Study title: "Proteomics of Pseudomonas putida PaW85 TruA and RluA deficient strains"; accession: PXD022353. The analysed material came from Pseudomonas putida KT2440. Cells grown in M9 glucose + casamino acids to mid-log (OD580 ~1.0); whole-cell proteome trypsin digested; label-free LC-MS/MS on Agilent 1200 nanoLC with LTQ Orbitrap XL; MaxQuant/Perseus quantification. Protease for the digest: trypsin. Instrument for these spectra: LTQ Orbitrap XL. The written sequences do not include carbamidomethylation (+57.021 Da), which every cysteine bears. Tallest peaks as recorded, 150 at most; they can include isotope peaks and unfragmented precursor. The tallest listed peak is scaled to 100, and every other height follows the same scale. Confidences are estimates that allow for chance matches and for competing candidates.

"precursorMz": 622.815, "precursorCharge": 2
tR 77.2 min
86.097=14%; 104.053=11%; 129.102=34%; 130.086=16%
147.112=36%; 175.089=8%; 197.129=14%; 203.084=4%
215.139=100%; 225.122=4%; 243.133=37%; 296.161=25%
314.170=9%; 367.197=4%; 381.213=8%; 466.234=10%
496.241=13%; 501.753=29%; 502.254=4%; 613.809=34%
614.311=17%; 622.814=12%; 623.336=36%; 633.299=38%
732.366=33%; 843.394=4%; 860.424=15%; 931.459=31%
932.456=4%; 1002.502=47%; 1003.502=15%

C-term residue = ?
K, that is, lysine.

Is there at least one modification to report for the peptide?
No, there is none to report.

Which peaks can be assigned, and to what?
mz,ion
147.112,y1 +K
381.213,y3 +SF
496.241,y4 +D
633.299,y5 +H
732.366,y6 +V
860.424,y7 +Q
931.459,y8 +A
466.234,y8 2+
1002.502,y9 +A
501.753,y9 2+
243.133,b2 +EL
314.170,b3 +A
129.102,y1-H2O
130.086,y1-NH3
843.394,y7-NH3
225.122,b2-H2O
296.161,b3-H2O
367.197,b4-H2O
215.139,a2
613.809,prec-H2O 2+
622.814,prec 2+
86.097,L/I immonium
502.254,y9 2+ isotope
614.311,prec-H2O 2+ isotope
932.456,y8 isotope
1003.502,y9 isotope

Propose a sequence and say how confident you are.
1. ELAAQVHDSFK (confident)

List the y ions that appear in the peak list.
y1, y3, y4, y5, y6, y7, y8 and y9.

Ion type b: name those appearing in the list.
b2 and b3.